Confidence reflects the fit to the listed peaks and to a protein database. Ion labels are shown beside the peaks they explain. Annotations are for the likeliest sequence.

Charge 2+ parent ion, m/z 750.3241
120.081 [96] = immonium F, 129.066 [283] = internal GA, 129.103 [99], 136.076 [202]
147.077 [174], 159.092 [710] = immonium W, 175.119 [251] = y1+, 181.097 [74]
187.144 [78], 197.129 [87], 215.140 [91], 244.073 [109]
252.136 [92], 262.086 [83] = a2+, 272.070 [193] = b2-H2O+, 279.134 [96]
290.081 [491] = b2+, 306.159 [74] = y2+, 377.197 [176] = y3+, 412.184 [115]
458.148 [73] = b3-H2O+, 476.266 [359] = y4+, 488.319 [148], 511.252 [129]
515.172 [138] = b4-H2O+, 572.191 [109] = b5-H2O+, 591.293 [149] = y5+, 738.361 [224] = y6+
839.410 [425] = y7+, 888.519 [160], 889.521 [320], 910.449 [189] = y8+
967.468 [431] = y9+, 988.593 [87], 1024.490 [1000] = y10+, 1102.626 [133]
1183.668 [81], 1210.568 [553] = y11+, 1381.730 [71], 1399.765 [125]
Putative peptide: EC[Carbamidomethyl]WGGATFDVAMR, secure
PTMs: carbamidomethylation on C2 | Molecular formula: C64H94N18O20S2 | Monoisotopic mass: 1498.6333 Da | Mass error: +0.2 ppm | Cleavages seen: 11 of 12 | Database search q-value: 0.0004 | Observed mass: 1498.634 Da | Peptide ends: one end was not made by the enzyme | Residues whose order the peaks leave open: E1-C2

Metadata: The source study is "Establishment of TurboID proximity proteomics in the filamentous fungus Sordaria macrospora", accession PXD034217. Derived from Sordaria macrospora. The peptides result from digestion with trypsin. Acquisition was done on Q Exactive HF. Note that fragments of known charge are reported as if singly charged.